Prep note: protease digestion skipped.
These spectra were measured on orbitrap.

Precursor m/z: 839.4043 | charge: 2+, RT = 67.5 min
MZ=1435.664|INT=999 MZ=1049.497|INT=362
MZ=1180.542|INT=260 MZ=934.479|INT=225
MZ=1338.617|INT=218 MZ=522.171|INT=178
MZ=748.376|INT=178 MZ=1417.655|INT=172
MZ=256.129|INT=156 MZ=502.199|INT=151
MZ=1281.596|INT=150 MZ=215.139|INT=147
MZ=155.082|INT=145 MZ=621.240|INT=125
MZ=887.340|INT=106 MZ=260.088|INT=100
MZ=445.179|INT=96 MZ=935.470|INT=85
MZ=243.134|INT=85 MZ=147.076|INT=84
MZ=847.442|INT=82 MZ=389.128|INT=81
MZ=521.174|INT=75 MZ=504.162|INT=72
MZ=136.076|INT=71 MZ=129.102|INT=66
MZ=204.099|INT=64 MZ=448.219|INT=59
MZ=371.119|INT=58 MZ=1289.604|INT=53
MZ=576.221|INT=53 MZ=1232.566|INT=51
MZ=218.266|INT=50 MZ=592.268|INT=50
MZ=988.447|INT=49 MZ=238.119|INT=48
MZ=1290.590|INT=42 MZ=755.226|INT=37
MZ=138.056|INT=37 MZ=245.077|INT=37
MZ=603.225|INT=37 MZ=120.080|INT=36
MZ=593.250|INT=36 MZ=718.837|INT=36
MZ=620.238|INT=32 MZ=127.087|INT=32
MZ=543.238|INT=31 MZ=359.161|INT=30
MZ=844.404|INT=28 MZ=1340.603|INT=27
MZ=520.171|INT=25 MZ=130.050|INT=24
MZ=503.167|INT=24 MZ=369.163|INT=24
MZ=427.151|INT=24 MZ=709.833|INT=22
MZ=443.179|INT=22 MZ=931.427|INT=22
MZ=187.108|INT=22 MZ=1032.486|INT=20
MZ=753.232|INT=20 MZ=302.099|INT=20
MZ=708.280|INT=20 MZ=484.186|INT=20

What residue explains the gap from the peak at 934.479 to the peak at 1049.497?
Delta = 115.018; match: aspartate (D) (residue mass 115.027).

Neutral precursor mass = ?
In daltons, 1676.794, from (m/z − 1.00728) × 2.

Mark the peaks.
  147.076 y1 +Q
  204.099 y2 +G
  448.219 y4 +PF
  592.268 y6 +SG
  748.376 y7 +R
  847.442 y8 +V
  934.479 y9 +S
  1049.497 y10 +D
  1180.542 y11 +M
  1281.596 y12 +T
  1338.617 y13 +G
  1435.664 y14 +P
  243.134 b2 +LE
  130.050 y1-NH3
  1032.486 y10-NH3
  1417.655 y14-H2O
  709.833 y14-NH3 2+
  215.139 a2
  127.087 int. PG-CO
  155.082 int. PG
  187.108 int. SV
  238.119 int. PGT-H2O
  256.129 int. PGT
  502.199 int. PGTMD
  120.080 immonium F

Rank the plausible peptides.
LEPGTMDSVRSGPFGQ
Confidence: very high
Could also be: none found

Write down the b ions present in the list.
b2.